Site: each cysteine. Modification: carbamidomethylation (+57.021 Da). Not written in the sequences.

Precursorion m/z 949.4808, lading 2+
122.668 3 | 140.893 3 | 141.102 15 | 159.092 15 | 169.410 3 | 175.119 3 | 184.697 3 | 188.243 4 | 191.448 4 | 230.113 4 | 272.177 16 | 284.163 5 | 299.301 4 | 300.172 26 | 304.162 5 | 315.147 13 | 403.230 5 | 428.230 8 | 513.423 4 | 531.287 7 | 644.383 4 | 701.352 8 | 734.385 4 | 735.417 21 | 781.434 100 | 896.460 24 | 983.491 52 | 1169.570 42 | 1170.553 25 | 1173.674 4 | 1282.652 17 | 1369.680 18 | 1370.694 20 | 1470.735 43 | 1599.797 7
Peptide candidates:
#1 IWQTSLWSN(+0.98)HIQVER: 0.99
Mods: deamidation on N9 | Molecular formula: C86H128N24O25 | Calculated monoisotopic mass: 1896.9482 Da | Share of listed intensity explained: 77% | Neutral mass: 1896.947 Da | Order not fixed by the main ion series: I1-W2, H10-I11
Peaks accounted for: 159.09 -> W immonium, 175.12 -> y1, 230.11 -> internal QT, 272.18 -> a2, 300.17 -> b2, 304.16 -> y2, 315.15 -> internal WQ, 403.23 -> y3, 428.23 -> b3, 531.29 -> y4, 781.43 -> y6, 896.46 -> y7, 983.49 -> y8, 1169.57 -> y9, 1282.65 -> y10, 1369.68 -> y11, 1370.69 -> y11 iso1, 1470.74 -> y12

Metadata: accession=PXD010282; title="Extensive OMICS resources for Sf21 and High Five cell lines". Organisms in this study: Spodoptera frugiperda and Trichoplusia ni. Sample conditions: strain: High Five; material: cells; extract: tryptic peptides, high pH reversed-phase prefractionated; method: MaxQuant Andromeda peak list, HCD FTMS. Proteins were proteolysed with trypsin. Charge deconvolution was applied to those fragments whose charge was readable.